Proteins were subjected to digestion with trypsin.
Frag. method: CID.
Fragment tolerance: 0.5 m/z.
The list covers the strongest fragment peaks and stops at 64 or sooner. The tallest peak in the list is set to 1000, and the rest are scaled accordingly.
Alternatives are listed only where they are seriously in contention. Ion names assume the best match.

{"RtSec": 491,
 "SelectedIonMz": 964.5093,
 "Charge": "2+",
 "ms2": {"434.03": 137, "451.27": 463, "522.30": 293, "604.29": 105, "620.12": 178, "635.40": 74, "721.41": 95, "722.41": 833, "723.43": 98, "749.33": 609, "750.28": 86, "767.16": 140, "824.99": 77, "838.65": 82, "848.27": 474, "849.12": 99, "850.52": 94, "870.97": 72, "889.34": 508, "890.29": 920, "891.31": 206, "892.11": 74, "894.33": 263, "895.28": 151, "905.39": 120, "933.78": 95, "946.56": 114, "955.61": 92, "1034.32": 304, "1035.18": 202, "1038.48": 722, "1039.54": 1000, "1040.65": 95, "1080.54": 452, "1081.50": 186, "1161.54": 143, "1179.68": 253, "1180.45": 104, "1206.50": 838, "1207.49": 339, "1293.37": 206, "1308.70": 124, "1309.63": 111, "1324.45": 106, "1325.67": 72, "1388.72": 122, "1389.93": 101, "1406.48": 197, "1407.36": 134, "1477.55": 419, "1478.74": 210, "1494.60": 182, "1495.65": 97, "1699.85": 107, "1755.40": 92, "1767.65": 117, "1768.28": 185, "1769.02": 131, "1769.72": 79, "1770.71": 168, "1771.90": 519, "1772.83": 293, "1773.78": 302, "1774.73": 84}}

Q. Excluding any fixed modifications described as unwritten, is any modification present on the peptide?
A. Modified: yes (an iTRAQ 8-plex tag on the N-terminus and an iTRAQ 8-plex tag on K13).

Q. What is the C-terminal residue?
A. Residue: lysine (K).

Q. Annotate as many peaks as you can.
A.
434.03: b_1
451.27: y_1
522.30: y_2
620.12: b_3
635.40: y_3
721.41: a_4
722.41: y_4
723.43: y_4 isotope
749.33: b_4
750.28: b_4 isotope
848.27: b_5
849.12: b_5 isotope
894.33: y_6
895.28: y_6 isotope
905.39: b_6
955.61: parent-H2O++
1034.32: b_7
1035.18: b_7 isotope
1080.54: y_8
1081.50: y_8 isotope
1161.54: y_9-H2O
1179.68: y_9
1206.50: b_9
1207.49: b_9 isotope
1293.37: b_10
1308.70: y_10
1309.63: y_10 isotope
1388.72: b_11-H2O
1406.48: b_11
1407.36: b_11 isotope
1477.55: b_12
1478.74: b_12 isotope
1494.60: y_12
1495.65: y_12 isotope

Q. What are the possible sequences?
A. (+304.21)-EGEEVGEGDSIAK(+304.21)
Estimated probability: 99%
Alternatives: -

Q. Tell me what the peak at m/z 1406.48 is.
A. m/z 1406.48 = b_11; the first 11 residues (EGEEVGEGDSI), charge 1+.